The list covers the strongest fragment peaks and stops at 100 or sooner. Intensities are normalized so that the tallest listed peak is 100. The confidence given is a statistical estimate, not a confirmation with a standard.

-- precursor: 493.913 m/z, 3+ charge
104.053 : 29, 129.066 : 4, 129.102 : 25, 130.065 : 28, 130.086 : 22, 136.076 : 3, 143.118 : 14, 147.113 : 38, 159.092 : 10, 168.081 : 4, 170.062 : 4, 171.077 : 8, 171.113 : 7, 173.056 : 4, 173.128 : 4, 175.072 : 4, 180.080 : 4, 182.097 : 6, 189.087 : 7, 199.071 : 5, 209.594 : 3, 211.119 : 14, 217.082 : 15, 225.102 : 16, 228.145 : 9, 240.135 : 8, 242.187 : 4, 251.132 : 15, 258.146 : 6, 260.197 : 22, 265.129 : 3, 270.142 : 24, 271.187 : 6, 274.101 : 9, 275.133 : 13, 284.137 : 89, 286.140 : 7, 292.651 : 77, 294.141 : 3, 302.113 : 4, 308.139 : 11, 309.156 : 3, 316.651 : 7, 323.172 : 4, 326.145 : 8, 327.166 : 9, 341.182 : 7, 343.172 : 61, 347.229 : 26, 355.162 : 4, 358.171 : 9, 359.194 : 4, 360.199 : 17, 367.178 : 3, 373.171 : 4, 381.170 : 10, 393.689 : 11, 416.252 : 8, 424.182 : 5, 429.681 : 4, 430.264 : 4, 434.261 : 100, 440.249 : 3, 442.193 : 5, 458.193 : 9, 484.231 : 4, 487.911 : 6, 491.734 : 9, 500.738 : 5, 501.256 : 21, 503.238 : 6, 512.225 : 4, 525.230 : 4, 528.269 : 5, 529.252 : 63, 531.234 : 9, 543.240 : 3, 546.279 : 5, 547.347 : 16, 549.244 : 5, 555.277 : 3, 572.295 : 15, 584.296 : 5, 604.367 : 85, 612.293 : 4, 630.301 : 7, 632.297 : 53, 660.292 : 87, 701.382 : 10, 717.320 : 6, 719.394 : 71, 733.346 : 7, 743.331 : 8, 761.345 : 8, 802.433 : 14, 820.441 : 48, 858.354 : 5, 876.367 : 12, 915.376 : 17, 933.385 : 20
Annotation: [(147.113, "y1"), (260.197, "y2"), (347.229, "y3"), (434.261, "y4"), (547.347, "y5"), (604.367, "y6"), (719.394, "y7"), (360.199, "y7²⁺"), (820.441, "y8"), (228.145, "b2"), (343.172, "b3"), (529.252, "b4"), (265.129, "b4²⁺"), (660.292, "b5"), (761.345, "b6"), (381.170, "b6²⁺"), (876.367, "b7"), (933.385, "b8"), (129.102, "y1-H2O"), (130.086, "y1-NH3"), (242.187, "y2-H2O"), (416.252, "y4-H2O"), (701.382, "y7-H2O"), (802.433, "y8-H2O"), (211.119, "b2-NH3"), (326.145, "b3-NH3"), (512.225, "b4-NH3"), (743.331, "b6-H2O"), (858.354, "b7-H2O"), (429.681, "b7-H2O²⁺"), (915.376, "b8-H2O"), (458.193, "b8-H2O²⁺"), (501.256, "a4"), (632.297, "a5"), (733.346, "a6"), (487.911, "parent-H2O³⁺"), (143.118, "internal-GI-CO"), (171.113, "internal-GI"), (173.056, "internal-DG"), (175.072, "internal-SS"), (189.087, "internal-TD-CO"), (199.071, "internal-TD-H2O"), (217.082, "internal-TD"), (240.135, "internal-GIS-H2O"), (258.146, "internal-GIS"), (274.101, "internal-TDG"), (286.140, "internal-DGI"), (302.113, "internal-DW"), (373.171, "internal-DGIS"), (104.053, "M immonium"), (159.092, "W immonium")]
Candidates:
1. ARDWMTDGISSLK - 99%
Mods: none; Calculated monoisotopic mass: 1478.7188 Da; Bond coverage: 11 of 12; Protein match: Apolipoprotein C-III (APOC3, A0A452S109)

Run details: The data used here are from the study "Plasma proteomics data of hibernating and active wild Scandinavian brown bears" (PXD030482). Species sampled: Ursus arctos arctos. Plasma proteomics of wild subadult Scandinavian brown bears sampled during hibernation (winter) and in the active state (summer). Paired winter and summer samples from the same bears allow identification of proteins linked to hibernation physiology. Recorded for this sample: material: blood plasma (EDTA); extract: 50K MWCO filter permeate. Digestion was done with trypsin. Setup: Q Exactive HF, HCD.